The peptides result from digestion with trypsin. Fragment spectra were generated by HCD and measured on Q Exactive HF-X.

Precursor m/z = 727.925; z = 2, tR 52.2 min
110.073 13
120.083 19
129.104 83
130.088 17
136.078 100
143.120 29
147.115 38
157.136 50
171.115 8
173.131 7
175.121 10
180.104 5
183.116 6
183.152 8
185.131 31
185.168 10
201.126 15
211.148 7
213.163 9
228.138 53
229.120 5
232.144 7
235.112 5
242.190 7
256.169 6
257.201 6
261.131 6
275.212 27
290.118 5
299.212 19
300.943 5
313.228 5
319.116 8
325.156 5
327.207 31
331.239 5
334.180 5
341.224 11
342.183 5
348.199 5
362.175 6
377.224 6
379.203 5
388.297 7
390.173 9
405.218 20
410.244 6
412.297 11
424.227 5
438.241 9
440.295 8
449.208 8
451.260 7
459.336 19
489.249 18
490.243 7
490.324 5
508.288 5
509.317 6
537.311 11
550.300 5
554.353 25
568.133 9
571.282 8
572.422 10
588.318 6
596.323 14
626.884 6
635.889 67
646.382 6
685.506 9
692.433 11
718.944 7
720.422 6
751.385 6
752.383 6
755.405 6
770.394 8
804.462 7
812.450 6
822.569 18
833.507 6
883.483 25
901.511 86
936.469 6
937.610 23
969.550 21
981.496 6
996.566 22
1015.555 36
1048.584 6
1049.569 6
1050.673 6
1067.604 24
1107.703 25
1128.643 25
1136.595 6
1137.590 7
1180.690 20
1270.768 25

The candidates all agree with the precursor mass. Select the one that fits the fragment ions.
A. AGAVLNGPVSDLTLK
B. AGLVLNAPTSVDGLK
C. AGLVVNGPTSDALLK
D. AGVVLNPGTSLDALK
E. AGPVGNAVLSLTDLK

Choice D (AGVVLNPGTSLDALK). Match counts for b and y ions: 2 for A, 2 for B, 7 for C, 11 for D and 2 for E.

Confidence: 0.99
Annotation: 129.104 y1-H2O | 130.088 y1-NH3 | 147.115 y1 | 228.138 b3 | 242.190 y2-H2O | 256.169 GVV internal | 299.212 a4 | 313.228 y3-H2O | 327.207 b4 | 331.239 y3 | 412.297 a5 | 440.295 b5 | 451.260 y9++ | 537.311 b6-NH3 | 571.282 PGTSLD internal | 646.382 y6 | 804.462 y8 | 901.511 y9 | 1015.555 y10 | 1128.643 y11